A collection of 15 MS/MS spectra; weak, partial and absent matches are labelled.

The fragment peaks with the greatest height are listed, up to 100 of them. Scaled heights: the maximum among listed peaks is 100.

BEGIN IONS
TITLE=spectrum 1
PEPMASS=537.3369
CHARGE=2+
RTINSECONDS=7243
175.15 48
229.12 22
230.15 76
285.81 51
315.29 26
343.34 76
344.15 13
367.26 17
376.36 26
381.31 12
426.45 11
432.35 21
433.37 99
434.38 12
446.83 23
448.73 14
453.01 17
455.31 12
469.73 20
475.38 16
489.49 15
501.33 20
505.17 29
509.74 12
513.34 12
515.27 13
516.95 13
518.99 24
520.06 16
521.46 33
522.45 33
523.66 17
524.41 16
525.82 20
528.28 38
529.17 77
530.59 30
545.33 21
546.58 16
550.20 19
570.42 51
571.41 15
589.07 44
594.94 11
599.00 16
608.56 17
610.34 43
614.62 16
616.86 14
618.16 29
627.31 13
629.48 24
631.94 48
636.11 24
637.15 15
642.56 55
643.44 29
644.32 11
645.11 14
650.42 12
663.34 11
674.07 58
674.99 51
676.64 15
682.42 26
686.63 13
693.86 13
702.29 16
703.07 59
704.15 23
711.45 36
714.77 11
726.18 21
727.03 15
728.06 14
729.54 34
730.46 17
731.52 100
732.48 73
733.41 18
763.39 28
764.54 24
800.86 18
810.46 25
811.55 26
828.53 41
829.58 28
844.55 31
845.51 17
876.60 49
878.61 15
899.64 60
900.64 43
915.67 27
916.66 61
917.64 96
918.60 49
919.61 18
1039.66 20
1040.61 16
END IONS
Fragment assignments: 175.15: y1 | 432.35: y4 | 545.33: y5 | 731.52: y6 | 343.34: b1 | 642.56: b3 | 729.54: b4 | 828.53: b5 | 899.64: b6 | 315.29: a1 | 501.33: a2 | 528.28: precursor-H2O++ | 643.44: b3 iso1 | 730.46: b4 iso1 | 829.58: b5 iso1 | 900.64: b6 iso1
Candidate peptides:
1) (tmt)-LWISVAR 80%
Neutral mass: 1072.659 Da

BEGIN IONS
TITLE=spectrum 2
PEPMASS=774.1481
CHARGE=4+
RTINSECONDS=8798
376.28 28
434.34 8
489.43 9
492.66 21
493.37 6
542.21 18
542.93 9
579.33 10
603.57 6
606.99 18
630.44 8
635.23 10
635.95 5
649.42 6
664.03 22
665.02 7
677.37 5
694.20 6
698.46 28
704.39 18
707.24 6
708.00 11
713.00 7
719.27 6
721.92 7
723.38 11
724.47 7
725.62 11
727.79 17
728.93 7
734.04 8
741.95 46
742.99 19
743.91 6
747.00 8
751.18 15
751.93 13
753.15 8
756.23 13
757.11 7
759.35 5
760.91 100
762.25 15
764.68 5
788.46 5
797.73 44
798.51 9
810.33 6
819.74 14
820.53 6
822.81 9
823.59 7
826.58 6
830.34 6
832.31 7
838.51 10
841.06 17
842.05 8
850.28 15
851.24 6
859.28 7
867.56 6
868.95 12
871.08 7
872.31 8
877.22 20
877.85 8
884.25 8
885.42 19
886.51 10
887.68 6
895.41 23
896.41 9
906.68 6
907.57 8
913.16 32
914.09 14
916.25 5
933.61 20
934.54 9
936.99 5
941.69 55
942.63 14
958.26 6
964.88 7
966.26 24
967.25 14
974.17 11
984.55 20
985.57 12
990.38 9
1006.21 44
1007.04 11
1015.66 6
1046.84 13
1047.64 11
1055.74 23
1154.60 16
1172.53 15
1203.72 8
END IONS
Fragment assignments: no assignments
Candidate peptides: unknown
Neutral mass: 3092.563 Da

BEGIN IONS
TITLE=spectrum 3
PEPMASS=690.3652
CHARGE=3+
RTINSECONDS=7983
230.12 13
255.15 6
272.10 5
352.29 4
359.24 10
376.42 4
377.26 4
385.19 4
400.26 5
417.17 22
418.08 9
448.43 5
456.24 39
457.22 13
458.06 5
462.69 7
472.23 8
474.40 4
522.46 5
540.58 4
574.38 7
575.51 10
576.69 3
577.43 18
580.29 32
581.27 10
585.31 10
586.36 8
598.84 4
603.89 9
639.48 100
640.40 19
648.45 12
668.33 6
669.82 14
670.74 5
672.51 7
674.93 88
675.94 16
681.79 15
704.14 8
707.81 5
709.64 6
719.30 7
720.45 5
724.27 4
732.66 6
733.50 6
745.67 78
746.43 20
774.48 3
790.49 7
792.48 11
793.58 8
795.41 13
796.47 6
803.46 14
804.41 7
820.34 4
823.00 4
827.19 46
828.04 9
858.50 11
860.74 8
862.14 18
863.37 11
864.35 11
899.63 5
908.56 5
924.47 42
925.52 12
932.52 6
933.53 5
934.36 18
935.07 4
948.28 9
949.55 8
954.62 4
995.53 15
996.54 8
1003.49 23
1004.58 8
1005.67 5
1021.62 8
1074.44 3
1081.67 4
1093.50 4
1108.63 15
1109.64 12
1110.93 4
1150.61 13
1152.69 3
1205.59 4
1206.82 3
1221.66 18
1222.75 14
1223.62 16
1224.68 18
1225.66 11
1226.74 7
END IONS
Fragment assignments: 417.17: y3 | 580.29: y4 | 792.48: y6 | 719.30: b5 | 820.34: b6 | 949.55: b7 | 603.89: b9++ | 639.48: b10++ | 745.67: b12++ | 827.19: b13++ | 948.28: b15++ | 774.48: y6-H2O | 418.08: y3 iso1 | 581.27: y4 iso1
Candidate peptides:
1) (tmt)-LASAFTEEQAVLYNQR 75%
Neutral mass: 2068.074 Da

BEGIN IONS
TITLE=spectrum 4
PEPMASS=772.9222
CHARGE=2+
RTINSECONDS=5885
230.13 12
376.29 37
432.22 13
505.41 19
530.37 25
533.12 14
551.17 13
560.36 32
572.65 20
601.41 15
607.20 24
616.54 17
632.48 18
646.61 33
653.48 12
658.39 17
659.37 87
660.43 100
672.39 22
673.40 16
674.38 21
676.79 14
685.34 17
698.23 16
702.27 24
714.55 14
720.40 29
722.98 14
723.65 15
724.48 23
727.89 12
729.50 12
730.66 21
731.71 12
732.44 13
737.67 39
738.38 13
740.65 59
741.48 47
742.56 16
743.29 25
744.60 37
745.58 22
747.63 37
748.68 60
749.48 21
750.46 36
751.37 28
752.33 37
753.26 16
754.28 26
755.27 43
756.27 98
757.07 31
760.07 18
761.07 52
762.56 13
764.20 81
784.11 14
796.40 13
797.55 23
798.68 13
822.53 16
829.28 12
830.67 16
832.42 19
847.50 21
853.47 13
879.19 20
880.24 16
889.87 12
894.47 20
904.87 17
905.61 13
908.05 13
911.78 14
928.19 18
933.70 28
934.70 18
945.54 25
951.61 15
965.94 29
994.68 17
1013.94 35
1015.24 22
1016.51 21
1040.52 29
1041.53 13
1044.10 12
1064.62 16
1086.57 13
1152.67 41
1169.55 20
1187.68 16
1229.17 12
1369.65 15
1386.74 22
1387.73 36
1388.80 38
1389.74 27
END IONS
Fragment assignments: 376.29: y1 | 505.41: y2 | 748.68: y4 | 847.50: y5 | 994.68: y6 | 1152.67: y8 | 551.17: b3 | 698.23: b4 | 797.55: b5 | 1040.52: b7 | 1169.55: b8 | 432.22: b2-H2O | 894.47: b6-NH3 | 764.20: precursor-H2O++ | 798.68: b5 iso1 | 1041.53: b7 iso1
Candidate peptides:
1) (tmt)-YGTFVNEEK(tmt) 80%
Neutral mass: 1543.830 Da

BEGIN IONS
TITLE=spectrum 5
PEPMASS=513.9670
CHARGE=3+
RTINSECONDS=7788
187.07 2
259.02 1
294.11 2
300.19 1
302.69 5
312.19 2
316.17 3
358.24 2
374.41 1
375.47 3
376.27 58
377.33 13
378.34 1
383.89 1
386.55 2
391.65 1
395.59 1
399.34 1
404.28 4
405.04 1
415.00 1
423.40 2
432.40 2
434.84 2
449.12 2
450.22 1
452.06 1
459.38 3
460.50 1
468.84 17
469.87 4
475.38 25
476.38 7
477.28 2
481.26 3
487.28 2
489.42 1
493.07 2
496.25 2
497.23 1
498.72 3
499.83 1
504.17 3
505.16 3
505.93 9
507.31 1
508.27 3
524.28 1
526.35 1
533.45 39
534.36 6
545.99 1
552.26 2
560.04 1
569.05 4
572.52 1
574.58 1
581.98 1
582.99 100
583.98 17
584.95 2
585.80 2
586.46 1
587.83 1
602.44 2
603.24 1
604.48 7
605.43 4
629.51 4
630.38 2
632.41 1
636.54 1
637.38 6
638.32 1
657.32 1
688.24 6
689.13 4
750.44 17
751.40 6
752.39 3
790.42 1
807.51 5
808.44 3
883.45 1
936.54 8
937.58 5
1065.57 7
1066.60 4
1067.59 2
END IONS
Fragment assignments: no assignments
Candidate peptides: not identified
Neutral mass: 1538.879 Da

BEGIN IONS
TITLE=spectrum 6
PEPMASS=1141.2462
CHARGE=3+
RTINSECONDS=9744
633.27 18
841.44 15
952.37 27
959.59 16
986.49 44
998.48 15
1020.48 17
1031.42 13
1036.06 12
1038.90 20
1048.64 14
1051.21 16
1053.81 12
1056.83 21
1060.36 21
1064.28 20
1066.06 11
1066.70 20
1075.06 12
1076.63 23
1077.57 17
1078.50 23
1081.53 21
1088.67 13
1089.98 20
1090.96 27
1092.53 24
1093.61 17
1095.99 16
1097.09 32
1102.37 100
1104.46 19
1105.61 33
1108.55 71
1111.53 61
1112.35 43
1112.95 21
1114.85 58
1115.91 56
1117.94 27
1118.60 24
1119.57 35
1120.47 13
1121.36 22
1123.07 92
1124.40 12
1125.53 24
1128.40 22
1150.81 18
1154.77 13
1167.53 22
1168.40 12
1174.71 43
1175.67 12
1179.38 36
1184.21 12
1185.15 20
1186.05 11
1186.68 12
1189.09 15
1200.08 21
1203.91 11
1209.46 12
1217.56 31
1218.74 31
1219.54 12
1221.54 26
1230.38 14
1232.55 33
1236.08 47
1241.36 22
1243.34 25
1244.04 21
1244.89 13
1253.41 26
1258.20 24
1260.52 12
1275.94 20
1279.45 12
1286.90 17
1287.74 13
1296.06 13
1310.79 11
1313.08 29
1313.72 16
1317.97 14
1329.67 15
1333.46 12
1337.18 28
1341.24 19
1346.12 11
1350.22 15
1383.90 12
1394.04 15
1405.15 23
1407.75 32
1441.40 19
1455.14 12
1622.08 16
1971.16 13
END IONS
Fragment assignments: no assignments
Candidate peptides: unassigned
Neutral mass: 3420.717 Da

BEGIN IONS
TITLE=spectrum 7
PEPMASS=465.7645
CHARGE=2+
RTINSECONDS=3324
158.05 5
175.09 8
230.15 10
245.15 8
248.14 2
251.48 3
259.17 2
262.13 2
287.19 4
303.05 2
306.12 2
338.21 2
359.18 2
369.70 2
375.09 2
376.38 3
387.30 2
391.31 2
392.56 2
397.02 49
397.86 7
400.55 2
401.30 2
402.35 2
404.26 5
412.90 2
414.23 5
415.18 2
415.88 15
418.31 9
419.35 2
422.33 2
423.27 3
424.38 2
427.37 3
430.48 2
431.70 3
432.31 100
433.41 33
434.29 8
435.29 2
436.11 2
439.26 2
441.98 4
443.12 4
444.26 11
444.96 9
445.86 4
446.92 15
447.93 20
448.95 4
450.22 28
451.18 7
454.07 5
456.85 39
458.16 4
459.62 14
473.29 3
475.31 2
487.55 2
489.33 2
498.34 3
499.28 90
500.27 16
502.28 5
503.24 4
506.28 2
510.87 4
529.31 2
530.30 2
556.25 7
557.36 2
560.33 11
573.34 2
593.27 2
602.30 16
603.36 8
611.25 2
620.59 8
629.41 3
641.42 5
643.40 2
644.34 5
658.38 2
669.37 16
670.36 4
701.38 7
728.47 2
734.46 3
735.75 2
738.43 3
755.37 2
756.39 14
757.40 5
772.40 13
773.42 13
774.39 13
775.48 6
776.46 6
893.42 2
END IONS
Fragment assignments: 175.09: y1 | 262.13: y2 | 432.31: y4 | 644.34: y6 | 287.19: b1 | 499.28: b3 | 556.25: b4 | 669.37: b5 | 756.39: b6 | 158.05: y1-NH3 | 245.15: y2-NH3 | 414.23: y4-H2O | 529.31: y5-H2O | 738.43: b6-H2O | 259.17: a1 | 456.85: precursor-H2O++ | 433.41: y4 iso1 | 500.27: b3 iso1 | 557.36: b4 iso1 | 670.36: b5 iso1 | 757.40: b6 iso1
Candidate peptides:
1) (tmt)-GPDGLSR 70%
Neutral mass: 929.514 Da

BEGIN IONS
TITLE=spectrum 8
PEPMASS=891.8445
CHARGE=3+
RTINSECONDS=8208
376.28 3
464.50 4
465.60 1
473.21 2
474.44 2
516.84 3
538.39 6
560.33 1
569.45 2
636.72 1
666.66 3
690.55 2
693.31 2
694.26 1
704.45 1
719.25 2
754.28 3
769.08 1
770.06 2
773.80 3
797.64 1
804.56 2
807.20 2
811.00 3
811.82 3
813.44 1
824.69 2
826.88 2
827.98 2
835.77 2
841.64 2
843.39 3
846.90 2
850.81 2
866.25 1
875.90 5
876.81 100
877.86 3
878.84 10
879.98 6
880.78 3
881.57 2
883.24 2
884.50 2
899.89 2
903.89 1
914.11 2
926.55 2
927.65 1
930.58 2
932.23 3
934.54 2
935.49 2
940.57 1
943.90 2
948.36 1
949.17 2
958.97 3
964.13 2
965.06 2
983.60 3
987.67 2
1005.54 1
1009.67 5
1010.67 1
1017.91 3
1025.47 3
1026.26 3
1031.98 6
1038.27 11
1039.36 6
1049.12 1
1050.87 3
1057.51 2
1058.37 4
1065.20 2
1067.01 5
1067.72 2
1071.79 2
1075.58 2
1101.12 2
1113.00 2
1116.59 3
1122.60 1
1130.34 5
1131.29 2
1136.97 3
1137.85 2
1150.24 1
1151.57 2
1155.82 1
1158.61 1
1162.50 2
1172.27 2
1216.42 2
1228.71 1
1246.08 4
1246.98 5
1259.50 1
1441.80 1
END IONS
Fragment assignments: no assignments
Candidate peptides: not identified
Neutral mass: 2672.512 Da

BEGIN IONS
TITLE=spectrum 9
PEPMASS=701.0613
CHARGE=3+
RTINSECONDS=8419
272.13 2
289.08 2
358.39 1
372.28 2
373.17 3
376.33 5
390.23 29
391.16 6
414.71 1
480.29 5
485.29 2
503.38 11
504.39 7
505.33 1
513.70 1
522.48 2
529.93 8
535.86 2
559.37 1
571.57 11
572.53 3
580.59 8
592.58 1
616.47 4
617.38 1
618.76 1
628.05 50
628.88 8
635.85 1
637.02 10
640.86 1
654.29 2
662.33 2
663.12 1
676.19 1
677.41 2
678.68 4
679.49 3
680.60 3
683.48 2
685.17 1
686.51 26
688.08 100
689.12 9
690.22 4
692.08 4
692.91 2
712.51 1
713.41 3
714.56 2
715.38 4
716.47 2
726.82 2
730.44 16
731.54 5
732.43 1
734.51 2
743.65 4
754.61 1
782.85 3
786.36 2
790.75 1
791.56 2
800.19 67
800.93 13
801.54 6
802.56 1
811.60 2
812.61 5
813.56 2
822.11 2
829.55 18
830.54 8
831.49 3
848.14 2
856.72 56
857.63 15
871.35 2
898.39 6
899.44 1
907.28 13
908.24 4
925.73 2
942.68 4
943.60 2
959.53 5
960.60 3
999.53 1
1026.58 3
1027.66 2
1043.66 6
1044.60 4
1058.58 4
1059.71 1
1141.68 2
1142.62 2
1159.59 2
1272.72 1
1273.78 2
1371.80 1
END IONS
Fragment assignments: no assignments
Candidate peptides: none found
Neutral mass: 2100.162 Da

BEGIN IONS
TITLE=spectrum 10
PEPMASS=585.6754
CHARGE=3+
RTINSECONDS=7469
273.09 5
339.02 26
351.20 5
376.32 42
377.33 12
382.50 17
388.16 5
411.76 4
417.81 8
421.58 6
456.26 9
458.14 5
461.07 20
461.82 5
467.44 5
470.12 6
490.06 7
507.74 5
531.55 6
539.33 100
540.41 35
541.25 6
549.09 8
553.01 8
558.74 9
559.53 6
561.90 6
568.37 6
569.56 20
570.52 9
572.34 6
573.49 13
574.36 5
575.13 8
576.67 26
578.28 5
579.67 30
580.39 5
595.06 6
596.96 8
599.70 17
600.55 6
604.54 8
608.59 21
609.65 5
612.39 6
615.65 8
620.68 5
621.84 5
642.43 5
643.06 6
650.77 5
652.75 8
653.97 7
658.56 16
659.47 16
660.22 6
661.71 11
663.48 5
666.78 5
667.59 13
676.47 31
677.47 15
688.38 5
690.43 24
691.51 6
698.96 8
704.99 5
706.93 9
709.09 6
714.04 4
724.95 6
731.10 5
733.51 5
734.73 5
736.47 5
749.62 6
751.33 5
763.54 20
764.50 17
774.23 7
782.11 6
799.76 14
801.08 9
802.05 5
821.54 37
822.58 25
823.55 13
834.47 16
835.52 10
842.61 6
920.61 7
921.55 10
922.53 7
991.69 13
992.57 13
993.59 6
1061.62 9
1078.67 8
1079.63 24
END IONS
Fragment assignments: no assignments
Candidate peptides: not identified
Neutral mass: 1754.004 Da

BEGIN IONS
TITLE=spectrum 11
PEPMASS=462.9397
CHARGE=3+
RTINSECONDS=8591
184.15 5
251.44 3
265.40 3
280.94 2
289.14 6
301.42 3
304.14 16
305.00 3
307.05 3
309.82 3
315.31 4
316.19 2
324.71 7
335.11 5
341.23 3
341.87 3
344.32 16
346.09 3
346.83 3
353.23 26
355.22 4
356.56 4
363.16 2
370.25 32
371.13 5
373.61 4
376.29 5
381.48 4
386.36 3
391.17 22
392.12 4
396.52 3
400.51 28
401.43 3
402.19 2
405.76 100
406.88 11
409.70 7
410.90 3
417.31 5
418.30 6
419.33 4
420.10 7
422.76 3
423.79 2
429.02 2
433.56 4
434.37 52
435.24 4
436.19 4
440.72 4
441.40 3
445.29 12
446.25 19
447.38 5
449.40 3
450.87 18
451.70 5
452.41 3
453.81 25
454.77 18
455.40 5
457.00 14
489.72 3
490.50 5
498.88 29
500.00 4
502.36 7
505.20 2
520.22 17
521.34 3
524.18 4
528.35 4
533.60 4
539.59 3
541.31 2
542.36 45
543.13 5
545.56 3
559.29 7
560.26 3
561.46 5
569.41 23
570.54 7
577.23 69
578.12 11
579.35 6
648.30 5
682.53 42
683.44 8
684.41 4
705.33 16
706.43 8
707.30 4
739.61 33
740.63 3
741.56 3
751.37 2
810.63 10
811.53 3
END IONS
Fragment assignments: no assignments
Candidate peptides: none found
Neutral mass: 1385.797 Da

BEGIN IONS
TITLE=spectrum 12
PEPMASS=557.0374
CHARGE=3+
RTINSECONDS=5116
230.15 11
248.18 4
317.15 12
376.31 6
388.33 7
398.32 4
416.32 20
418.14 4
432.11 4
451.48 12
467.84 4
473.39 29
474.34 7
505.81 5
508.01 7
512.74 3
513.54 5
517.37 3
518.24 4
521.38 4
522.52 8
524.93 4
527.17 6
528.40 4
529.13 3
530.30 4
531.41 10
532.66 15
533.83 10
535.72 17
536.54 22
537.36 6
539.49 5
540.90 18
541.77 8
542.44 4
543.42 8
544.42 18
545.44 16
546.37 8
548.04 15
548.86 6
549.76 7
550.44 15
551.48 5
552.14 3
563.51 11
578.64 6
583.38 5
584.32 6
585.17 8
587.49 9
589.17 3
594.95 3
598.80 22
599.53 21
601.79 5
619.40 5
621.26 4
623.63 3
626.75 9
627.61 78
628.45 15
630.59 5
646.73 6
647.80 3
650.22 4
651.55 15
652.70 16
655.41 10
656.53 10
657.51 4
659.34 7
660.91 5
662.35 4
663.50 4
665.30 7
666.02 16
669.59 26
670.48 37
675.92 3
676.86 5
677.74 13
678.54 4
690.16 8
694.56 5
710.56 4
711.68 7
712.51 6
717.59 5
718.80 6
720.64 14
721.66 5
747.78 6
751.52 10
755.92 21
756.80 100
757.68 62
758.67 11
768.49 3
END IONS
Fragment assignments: 473.39: y2 | 544.42: y3 | 627.61: y8++ | 317.15: b1 | 416.32: b2 | 584.32: b4 | 655.41: b5 | 768.49: b6 | 563.51: b7++ | 474.34: y2 iso1
Candidate peptides:
1) (tmt)-SVPAALK(tmt)APK(tmt) 98%
Share of listed intensity explained: 18%
Backbone bonds with an ion: 7 of 9
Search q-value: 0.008
Neutral mass: 1668.090 Da

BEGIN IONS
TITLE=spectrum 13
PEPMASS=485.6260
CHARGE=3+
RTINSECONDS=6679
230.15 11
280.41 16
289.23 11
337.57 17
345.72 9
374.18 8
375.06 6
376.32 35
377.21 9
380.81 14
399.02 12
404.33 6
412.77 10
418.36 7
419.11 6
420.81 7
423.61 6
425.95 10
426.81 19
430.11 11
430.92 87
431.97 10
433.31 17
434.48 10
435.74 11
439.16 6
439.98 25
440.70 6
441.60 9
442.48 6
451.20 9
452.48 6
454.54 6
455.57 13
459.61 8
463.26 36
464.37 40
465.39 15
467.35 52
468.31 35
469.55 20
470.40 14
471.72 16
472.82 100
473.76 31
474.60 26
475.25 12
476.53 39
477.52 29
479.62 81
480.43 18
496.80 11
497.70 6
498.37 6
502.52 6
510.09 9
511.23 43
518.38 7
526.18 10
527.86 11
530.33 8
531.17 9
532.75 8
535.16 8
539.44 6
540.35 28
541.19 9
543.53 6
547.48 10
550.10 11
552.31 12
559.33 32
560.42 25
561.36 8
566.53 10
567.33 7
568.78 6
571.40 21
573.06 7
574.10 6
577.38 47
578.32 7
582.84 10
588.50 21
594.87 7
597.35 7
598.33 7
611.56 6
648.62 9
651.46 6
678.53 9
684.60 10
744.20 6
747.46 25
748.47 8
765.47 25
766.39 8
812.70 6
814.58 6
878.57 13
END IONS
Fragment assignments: 376.32: y1 | 577.38: y3 | 678.53: y4 | 765.47: y5 | 345.72: b4++ | 878.57: b6 | 439.98: b6++ | 540.35: b8++ | 430.92: b6-H2O++ | 479.62: precursor-H2O+++ | 377.21: y1 iso1 | 578.32: y3 iso1 | 766.39: y5 iso1
Candidate peptides:
1) (tmt)-ALIYSTSNK(tmt) 45%
Neutral mass: 1453.856 Da

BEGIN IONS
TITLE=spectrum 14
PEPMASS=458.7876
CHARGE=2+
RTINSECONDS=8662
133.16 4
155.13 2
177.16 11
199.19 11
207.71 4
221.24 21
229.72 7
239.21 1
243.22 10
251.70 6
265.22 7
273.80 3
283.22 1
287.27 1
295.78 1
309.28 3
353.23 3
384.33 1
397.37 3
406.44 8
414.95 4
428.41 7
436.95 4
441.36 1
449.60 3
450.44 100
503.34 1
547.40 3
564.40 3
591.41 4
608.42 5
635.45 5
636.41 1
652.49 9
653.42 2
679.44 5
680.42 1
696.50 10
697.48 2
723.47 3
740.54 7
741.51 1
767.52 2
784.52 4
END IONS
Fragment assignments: no assignments
Candidate peptides: not identified
Neutral mass: 915.561 Da

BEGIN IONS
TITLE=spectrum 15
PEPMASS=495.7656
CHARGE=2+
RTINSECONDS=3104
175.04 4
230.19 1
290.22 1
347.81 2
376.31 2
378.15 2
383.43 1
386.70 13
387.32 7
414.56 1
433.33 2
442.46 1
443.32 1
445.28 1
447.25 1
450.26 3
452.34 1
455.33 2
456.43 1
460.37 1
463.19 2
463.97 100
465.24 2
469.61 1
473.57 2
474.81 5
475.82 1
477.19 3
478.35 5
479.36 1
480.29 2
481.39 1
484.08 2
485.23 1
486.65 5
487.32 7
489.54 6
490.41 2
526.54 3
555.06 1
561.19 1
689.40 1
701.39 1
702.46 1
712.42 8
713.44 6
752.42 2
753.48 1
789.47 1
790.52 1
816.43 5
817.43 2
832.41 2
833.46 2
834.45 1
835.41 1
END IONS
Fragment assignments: no assignments
Candidate peptides: no peptide assigned
Neutral mass: 989.517 Da

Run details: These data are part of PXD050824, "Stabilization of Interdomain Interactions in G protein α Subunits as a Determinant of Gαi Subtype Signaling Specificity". Organism: Homo sapiens. Protein digestion was performed with trypsin. The measurements used Orbitrap Fusion as the mass spectrometer and CID for fragmentation. Low-resolution MS/MS; allow 0.5 m/z on fragment masses.